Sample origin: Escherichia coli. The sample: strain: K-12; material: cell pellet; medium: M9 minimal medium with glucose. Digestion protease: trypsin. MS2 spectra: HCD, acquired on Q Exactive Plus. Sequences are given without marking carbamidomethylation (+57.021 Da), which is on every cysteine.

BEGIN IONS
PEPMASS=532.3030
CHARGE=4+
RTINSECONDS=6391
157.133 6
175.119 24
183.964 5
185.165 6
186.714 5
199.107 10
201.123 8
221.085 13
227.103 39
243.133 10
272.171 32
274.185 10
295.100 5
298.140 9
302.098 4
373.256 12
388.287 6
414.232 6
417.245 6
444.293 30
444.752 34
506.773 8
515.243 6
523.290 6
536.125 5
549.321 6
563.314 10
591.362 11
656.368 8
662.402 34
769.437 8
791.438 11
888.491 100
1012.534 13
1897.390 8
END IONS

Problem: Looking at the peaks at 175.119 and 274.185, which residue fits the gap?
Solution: Delta = 99.066; match: valine (V) (residue mass 99.068).

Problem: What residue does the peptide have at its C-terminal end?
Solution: The residue is arginine (R).

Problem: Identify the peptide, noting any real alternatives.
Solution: LEKGEVLENLIPEAFAVVR
Assignment confidence: very high, 99%
Competing matches: -

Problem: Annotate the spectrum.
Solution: [(175.119, "y1"), (199.107, "internal PE-CO"), (227.103, "internal PE"), (243.133, "b2"), (274.185, "y2"), (298.140, "internal PEA"), (373.256, "y3"), (414.232, "internal KGEV"), (444.293, "y4"), (444.752, "y8++"), (506.773, "b9++"), (549.321, "y10-NH3++"), (563.314, "b10++"), (591.362, "y5"), (656.368, "b6"), (662.402, "y6"), (769.437, "b7"), (791.438, "y7"), (888.491, "y8"), (1012.534, "b9")]

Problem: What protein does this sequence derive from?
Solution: Protein translocase subunit SecA (secA, Q8X996), residues 54 to 72.

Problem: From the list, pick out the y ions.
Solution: y1, y2, y3, y4, y5, y6, y7 and y8.

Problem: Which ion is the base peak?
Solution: m/z 888.491 is identified as y8, representing the last 8 residues (PEAFAVVR), charge 1+.

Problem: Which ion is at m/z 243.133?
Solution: The m/z 243.133 peak is b2, meaning the first 2 residues (LE), charge 1+.